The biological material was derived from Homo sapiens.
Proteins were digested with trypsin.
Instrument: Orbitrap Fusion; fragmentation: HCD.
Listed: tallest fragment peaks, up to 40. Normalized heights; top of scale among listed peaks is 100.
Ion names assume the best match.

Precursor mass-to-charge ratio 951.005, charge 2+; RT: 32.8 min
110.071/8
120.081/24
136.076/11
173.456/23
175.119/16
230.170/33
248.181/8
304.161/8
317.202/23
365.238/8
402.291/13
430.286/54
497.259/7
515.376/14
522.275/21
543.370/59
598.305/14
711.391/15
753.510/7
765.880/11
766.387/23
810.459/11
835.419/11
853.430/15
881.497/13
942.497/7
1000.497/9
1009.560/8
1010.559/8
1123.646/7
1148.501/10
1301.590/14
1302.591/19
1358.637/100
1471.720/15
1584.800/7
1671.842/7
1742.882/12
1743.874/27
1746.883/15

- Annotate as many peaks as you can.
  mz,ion
120.081,imm(F)
136.076,imm(Y)
175.119,y1
230.170,intact tag
304.161,y2
317.202,b1
402.291,a2
430.286,b2
515.376,a3
543.370,b3
753.510,b5
942.497,parent-17^2
1148.501,y8
1358.637,y10
1471.720,y11
1584.800,y12

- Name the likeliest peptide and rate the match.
  (tmt)-SLIPLYQNFYEER
ID confidence: very strong, 99%

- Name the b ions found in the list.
  b1, b2, b3 and b5.

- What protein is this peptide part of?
  Ral GTPase-activating protein subunit alpha-1 (RALGAPA1, Q6GYQ0), residues 1985 to 1997.